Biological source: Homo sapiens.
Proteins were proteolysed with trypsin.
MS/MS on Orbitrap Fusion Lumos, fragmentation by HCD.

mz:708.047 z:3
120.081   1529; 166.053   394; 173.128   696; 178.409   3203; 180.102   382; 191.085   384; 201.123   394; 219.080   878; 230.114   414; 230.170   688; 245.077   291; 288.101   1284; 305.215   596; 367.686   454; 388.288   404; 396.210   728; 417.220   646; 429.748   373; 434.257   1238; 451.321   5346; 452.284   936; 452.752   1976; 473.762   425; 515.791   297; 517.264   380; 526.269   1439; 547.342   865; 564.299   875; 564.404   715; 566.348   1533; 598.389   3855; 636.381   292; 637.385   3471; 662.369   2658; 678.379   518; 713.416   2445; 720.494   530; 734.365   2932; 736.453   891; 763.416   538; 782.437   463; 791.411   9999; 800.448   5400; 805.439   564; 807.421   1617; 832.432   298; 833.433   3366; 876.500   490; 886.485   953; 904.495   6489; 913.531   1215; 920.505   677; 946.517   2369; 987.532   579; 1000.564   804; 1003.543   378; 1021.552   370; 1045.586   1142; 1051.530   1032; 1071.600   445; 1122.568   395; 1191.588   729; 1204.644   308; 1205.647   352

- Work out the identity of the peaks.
  b4: 791.411
b5: 904.495
y4: 800.448
y1: 451.321
y2: 598.389
b3: 662.369
y3: 713.416
immonium F: 120.081
b1: 434.257
y5: 913.531
b6: 1051.530
b5-H2O: 886.485
internal-M(ox)A: 219.080
b2: 547.342
y6: 1000.564
b8-H2O: 1191.588
internal-SL-CO: 173.128
tag ion: 305.215
b6-CH4SO: 987.532
a4: 763.416
a5: 876.500
y4-H2O: 782.437
y7: 1071.600
b7: 1122.568
internal-SL: 201.123
internal-M(ox)A-CO: 191.085
internal-DE: 245.077

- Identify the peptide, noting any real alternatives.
  - (tmtpro)-ELDELM(ox)ASLSDFK(tmtpro) 99%

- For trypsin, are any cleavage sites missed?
  Zero.